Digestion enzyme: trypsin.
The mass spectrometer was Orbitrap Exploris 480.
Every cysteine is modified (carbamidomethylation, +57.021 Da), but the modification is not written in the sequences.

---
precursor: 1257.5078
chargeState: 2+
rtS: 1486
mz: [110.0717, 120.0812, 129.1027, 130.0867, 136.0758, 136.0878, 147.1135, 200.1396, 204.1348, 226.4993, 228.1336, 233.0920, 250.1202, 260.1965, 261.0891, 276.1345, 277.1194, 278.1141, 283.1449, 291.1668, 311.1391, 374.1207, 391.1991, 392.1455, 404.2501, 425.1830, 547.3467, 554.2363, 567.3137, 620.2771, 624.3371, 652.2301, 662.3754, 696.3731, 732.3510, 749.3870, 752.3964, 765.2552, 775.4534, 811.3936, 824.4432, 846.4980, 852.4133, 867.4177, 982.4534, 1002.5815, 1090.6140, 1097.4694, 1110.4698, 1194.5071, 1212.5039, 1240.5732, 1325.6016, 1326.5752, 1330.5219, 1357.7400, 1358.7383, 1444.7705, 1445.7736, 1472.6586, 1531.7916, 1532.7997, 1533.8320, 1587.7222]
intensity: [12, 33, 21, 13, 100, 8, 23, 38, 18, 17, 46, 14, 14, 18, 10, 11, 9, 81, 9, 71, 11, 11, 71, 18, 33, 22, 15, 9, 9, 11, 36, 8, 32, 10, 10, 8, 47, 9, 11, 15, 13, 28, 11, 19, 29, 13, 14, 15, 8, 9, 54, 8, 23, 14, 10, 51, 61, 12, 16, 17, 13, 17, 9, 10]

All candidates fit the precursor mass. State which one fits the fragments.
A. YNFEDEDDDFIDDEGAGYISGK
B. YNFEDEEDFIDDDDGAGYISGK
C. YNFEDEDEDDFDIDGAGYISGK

The answer is B. Number of matched b and y ions: 9 for A, 14 for B and 11 for C.

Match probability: 99%
Marked peaks: 136.0758 = Imm-Y, 278.1141 = b2, 291.1668 = y3, 1212.5039 = y12, 752.3964 = y8, 624.3371 = y6, 404.2501 = y4, 120.0812 = Imm-F, 982.4534 = y10, 147.1135 = y1, 425.1830 = b3, 129.1027 = y1-H2O, 867.4177 = y9, 204.1348 = y2, 392.1455 = int. FED, 1472.6586 = y14, 1097.4694 = y11, 250.1202 = a2, 130.0867 = y1-NH3, 374.1207 = int. EDE, 261.0891 = b2-NH3, 567.3137 = y5, 277.1194 = int. FE, 652.2301 = b5-NH3